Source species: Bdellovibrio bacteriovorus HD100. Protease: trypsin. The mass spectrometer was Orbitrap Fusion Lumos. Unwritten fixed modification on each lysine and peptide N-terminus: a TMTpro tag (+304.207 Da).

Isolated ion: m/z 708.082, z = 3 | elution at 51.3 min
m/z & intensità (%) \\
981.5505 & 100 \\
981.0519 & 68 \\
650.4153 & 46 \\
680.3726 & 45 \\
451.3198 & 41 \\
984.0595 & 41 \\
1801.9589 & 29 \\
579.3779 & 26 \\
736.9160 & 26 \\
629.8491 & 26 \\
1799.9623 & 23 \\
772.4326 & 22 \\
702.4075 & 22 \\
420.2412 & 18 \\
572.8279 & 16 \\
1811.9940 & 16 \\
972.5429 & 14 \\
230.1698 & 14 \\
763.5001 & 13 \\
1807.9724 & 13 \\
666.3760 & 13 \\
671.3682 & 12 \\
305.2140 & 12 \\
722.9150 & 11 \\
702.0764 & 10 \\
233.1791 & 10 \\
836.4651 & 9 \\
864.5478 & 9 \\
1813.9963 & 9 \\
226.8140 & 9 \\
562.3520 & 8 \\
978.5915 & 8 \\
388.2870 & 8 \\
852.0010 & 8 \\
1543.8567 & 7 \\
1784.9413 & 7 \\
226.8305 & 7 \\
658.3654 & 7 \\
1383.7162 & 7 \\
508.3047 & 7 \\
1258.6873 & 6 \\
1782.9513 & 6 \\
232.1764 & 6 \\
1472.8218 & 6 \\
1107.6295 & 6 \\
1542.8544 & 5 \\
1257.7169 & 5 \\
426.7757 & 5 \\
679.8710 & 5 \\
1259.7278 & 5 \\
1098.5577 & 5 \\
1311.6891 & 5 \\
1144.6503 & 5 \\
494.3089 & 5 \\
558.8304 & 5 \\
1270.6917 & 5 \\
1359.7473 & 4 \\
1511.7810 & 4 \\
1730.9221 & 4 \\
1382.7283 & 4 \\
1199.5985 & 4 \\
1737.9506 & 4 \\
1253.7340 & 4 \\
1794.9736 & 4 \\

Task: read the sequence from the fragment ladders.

The precursor m/z of 708.082 at charge 3+ translates to a neutral mass of 2121.224 Da.

y series read C-terminus first; origin at water plus a proton (19.018):
y1 451.3198: +432.3020 = K(+304.21)
y2 579.3779: +128.0581 = Q
y3 650.4153: +71.0374 = A
y4 763.5001: +113.0848 = L/I
y5 864.5478: +101.0477 = T
y6 978.5915: +114.0437 = N
y7 1107.6295: +129.0380 = E
y8 1270.6917: +163.0622 = Y
From: last y ion; to: whole peptide (MH+); difference: 851.54 = perhaps D + K(+304.21), after taking off the terminal +304.21 (order unknown)

Reading the b ions from the N-terminus, with a proton (1.007) as the start:
b1 420.2412: +419.2339 = D with the terminal +304.21
b? 1144.6503: +724.4091 = a gap of unknown composition
b? 1258.6873: +114.0370 = N
b? 1359.7473: +101.0600 = T
b? 1472.8218: +113.0745 = L/I
b? 1543.8567: +71.0349 = A
MH+ - H2O - last b ion: 560.36 = perhaps K(+304.21) + Q (order unknown)

b 420.2412 plus y 1270.6917 differs from the neutral mass plus two protons by 432.31 = K(+304.21)

DKYENTLAQK matches; calculated mass 2121.225 Da. The mass differences alone cannot distinguish L from I.

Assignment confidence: near certain, 99%
Annotation:
650.4153: y3
680.3726: b6++
451.3198: y1
579.3779: y2
736.9160: b7++
629.8491: b5++
772.4326: b8++
702.4075: p-NH3+++
420.2412: b1
572.8279: b4++
763.5001: y4
671.3682: b6-H2O++
305.2140: tag ion
702.0764: p-H2O+++
836.4651: b9++
864.5478: y5
562.3520: y2-NH3
978.5915: y6
852.0010: y9++
1543.8567: b8
508.3047: b3++
1258.6873: b5
1472.8218: b7
1107.6295: y7
426.7757: b2++
1144.6503: b4
1270.6917: y8
1359.7473: b6